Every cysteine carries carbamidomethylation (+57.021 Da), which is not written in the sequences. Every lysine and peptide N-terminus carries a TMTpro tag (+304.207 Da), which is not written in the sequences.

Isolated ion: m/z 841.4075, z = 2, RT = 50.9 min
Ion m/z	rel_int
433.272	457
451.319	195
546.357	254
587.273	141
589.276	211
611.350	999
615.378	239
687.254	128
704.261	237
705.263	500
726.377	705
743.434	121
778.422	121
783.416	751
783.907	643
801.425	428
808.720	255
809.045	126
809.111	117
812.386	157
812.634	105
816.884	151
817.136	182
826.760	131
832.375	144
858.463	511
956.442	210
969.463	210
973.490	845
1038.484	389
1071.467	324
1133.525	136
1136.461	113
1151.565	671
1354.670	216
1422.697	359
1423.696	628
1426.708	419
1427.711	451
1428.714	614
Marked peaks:
- y1 +K, 451.32
- y2 +C, 611.35
- y3 +D, 726.38
- y5 +QD, 969.46
- y6 +S[Phospho], 1136.46
- b1 +Q, 433.27
- b2 +L, 546.36
- b5 +S[Phospho]QD, 956.44
- b6 +D, 1071.47
- y6-H3PO4, 1038.48
- y7-H3PO4, 1151.57
- b3-H3PO4, 615.38
- b4-H3PO4, 743.43
- b5-H3PO4, 858.46
- b6-H3PO4, 973.49
- b7-H3PO4, 1133.53
Likeliest peptide: QLS[Phospho]QDDCK (0.99)
Monoisotopic mass: 1680.8039 Da
Mass error: -2.1 ppm
Intensity explained: 47%
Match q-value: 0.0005
From protein: Microtubule-associated serine/threonine-protein kinase 2 (Mast2, Q60592)
Location: 30-37
Organism: Mus musculus
Order not shown by the fragments: Q4-D5

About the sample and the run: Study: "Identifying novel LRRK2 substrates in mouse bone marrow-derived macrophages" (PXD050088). Origin (species): Mus musculus. Cells lysed in urea buffer, reduced, alkylated, digested with LysC and trypsin, TMTpro 16-plex labelled and pooled. Phosphopeptides enriched by sequential metal oxide affinity chromatography (SMOAC), basic reversed-phase fractionated, analysed on an Orbitrap Eclipse with HCD MS2 or SPS MS3. The sample: material: bone marrow-derived macrophages. The protease used was trypsin. These are CID spectra acquired on Orbitrap Eclipse.